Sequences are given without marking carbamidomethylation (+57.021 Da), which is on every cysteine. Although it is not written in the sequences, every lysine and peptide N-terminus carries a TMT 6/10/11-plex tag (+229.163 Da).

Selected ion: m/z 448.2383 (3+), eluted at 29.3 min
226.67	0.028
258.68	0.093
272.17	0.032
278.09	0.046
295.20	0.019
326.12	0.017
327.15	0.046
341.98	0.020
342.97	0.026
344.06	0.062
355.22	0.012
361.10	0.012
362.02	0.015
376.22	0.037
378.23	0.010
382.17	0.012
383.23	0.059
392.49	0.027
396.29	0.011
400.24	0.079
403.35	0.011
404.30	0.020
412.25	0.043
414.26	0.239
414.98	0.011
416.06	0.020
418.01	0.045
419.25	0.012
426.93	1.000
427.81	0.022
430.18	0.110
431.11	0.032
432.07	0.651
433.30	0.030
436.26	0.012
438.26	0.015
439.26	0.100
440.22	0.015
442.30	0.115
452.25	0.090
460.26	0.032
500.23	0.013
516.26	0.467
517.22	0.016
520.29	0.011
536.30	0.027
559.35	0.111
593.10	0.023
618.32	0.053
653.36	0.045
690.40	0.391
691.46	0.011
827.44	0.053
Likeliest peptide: MVVMHPM[Oxidation]PR
Estimated probability: 0.99
Formula: C55[13C]4H100N15[15N]O13S3 | Theoretical neutral mass: 1341.6922 Da | Explained intensity: 35% | Backbone bonds with an ion: 5 of 8 | Protein match: Multifunctional protein CAD (CAD, P27708) | Protein positions: 2179-2187 | Neutral mass: 1341.693 Da
Fragment matches: 272.17 [y2]; 516.26 [y4]; 258.68 [y4++]; 653.36 [y5]; 327.15 [y5++]; 460.26 [b2]; 559.35 [b3]; 690.40 [b4]; 827.44 [b5]; 414.26 [b5++]; 536.30 [b7++]; 517.22 [y4 isotope]; 691.46 [b4 isotope]

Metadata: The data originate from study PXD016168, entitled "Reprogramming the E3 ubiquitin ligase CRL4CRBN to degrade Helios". Source species: Homo sapiens. The sample: run type: fraction series; strain: Jurkat; material: cells; health: T-cell acute lymphoblastic leukemia cell line; time: 4 hours; tmt channels: vehicle (DMSO) x3, ALV1 1 µM, ALV2 1 µM; fraction: 9. Cleavage enzyme: trypsin. Setup: Orbitrap Fusion Lumos, CID. Fragment masses are of low resolution, good to about 0.5 m/z.